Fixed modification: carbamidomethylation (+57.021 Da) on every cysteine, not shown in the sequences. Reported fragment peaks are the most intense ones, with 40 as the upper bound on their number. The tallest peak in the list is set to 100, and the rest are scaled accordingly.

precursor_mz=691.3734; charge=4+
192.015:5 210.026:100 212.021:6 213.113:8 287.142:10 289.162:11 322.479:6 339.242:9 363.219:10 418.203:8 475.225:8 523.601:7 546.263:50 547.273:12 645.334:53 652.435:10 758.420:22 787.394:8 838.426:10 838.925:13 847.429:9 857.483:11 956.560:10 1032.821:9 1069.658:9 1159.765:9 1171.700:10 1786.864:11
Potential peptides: {"[Acetyl]-MIETTKGGSGSYPIKTIVVLVQENR": "strong"}
Error: -1.4 ppm; Bonds covered: 9 of 24; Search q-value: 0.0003; Observed mass: 2761.464 Da; Stretches of unproven order: M1-I2, E3-T16, N24-R25
Fragment ions:
287.142,b2+
289.162,y2+
339.242,PIK internal
418.203,y3+
546.263,y4+
645.334,y5+
652.435,PIKTIV internal
758.420,y6+
838.426,b16-H2O++
838.925,b16-NH3++
847.429,b16++
857.483,y7+
956.560,y8+

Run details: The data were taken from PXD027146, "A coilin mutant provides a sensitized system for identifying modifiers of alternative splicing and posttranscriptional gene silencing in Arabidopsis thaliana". The sample was taken from Arabidopsis thaliana. Sample conditions: strain: Col-0; material: seedlings; time: 2 weeks old. Digestion: trypsin. Instrument used: Q Exactive. Fragmentation used: HCD.